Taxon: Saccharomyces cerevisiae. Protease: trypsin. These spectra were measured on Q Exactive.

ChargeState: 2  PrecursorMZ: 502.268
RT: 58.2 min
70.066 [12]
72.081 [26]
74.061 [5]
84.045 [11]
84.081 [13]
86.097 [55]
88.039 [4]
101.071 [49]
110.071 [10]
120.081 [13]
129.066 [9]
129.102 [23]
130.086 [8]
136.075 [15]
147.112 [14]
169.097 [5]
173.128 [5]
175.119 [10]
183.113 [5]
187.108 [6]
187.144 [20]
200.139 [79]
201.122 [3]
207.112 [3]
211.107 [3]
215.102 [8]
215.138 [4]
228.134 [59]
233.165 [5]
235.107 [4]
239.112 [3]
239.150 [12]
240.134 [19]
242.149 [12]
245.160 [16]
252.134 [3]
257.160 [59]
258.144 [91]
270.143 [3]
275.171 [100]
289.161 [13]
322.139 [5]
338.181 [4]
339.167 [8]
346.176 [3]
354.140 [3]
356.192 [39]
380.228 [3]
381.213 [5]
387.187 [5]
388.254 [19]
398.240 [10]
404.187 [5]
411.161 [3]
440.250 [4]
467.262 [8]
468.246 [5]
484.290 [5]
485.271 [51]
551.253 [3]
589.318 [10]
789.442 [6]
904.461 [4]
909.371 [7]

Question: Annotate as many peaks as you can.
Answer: 258.144 [y2-H2O], 86.097 [imm(L/I)], 72.081 [imm(V)], 129.102 [y1-H2O], 147.112 [y1], 84.081 [imm(K-NH3)], 84.045 [imm(E-H2O)], 589.318 [y5], 215.102 [b2], 130.086 [y1-NH3], 789.442 [y7], 187.108 [a2], 468.246 [b5-H2O], 387.187 [y3-H2O], 904.461 [y8], 88.039 [imm(D)]

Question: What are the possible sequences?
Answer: VDSIAIEEK [99%]